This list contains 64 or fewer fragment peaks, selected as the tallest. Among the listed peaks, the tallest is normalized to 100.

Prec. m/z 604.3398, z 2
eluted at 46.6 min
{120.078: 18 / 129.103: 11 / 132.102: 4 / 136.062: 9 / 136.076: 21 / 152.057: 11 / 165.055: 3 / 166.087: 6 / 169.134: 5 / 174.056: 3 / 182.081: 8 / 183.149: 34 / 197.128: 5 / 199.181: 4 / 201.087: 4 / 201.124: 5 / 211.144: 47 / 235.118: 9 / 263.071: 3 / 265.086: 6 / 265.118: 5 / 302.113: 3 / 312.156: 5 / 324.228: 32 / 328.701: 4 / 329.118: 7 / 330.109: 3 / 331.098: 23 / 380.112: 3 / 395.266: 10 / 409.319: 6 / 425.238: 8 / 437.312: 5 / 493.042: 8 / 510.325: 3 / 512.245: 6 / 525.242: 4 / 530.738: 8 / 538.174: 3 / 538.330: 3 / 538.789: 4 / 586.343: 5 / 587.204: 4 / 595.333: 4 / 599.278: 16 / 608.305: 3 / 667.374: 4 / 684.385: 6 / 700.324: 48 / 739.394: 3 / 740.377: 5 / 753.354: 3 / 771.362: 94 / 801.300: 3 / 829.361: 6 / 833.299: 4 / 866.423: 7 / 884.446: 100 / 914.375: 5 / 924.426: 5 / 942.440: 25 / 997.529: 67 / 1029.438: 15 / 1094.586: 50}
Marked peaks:
  136.08 immonium Y
  182.08 y1
  183.15 a2
  211.14 b2
  324.23 b3
  395.27 int(PLLA)
  409.32 a4
  437.31 b4
  512.25 y4
  538.79 y10-H2O++
  595.33 p-H2O++
  599.28 y5
  700.32 y6
  753.35 y7-H2O
  771.36 y7
  884.45 y8
  997.53 y9
  1094.59 y10
Suggested sequence: LPLLATSSSRY
Chance of being right: 99%
Also possible: n/a
Chemical formula: C54H90N14O17
Theoretical neutral mass: 1206.6608 Da
Mass error: +3.5 ppm
Bonds covered: 8 of 10
Species: Homo sapiens

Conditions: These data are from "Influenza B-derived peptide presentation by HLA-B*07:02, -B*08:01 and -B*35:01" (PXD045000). The material is from Homo sapiens. Sample conditions: strain: C1R.B*35:01; material: B-lymphoblastoid cells; genotype: transfected with HLA-B*35:01; treatment: uninfected; extract: HLA class I peptides immunopurified with W6/32 antibody; fraction: pool 1. Digestion protocol: none (no protease). Instrument = Q Exactive.